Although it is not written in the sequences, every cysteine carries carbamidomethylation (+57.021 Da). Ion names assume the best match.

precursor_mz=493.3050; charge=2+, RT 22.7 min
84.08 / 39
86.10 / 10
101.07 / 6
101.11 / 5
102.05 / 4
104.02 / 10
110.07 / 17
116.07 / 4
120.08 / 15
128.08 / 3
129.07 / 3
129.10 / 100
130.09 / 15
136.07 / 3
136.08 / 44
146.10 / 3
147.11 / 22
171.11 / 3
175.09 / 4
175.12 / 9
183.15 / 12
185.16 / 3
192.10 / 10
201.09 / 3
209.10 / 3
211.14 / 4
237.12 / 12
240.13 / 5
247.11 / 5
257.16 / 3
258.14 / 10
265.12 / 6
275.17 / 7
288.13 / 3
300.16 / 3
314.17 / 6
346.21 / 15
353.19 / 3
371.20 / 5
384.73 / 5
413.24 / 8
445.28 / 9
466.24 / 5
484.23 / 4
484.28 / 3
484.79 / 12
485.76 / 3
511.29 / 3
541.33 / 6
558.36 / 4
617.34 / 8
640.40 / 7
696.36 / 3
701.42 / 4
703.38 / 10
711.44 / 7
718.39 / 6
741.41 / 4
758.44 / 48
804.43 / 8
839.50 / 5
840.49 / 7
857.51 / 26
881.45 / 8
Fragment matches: 147.11 [y1]; 275.17 [y2]; 346.21 [y3]; 445.28 [y4]; 558.36 [y5]; 701.42 [y6]; 758.44 [y7]; 857.51 [y8]; 541.33 [b5]; 640.40 [b6]; 711.44 [b7]; 839.50 [b8]; 129.10 [y1-H2O]; 130.09 [y1-NH3]; 257.16 [y2-H2O]; 258.14 [y2-NH3]; 741.41 [y7-NH3]; 211.14 [b2-NH3]; 101.11 [a1]; 484.79 [parent-NH3++]; 300.16 [internal-VGE[Methyl]]; 314.17 [internal-GE[Methyl]L]; 413.24 [internal-VGE[Methyl]L]; 84.08 [immonium K-NH3]; 86.10 [immonium L/I]; 101.07 [immonium Q]
Assignment: KVGE[Methyl]LVAQK
Conf.: fairly high
Mods: methylation on E4
Formula: C44H80N12O13
Cleavages seen: 8 of 8
Source protein: Large ribosomal subunit protein uL18 (rplR, A0A2D3NDF7)
Position in protein: 70-78
Organism: Prevotella intermedia
Precursor neutral mass: 984.595 Da
Order not fixed by the main ion series: none

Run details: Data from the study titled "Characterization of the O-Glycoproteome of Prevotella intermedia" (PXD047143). The sample analysed here came from Prevotella intermedia ATCC 25611 = DSM 20706. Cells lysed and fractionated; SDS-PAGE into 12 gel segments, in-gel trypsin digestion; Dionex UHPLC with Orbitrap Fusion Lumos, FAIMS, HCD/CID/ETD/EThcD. The sample: strain: ATCC 25611. The protease used was trypsin. The instrument was Orbitrap Fusion Lumos.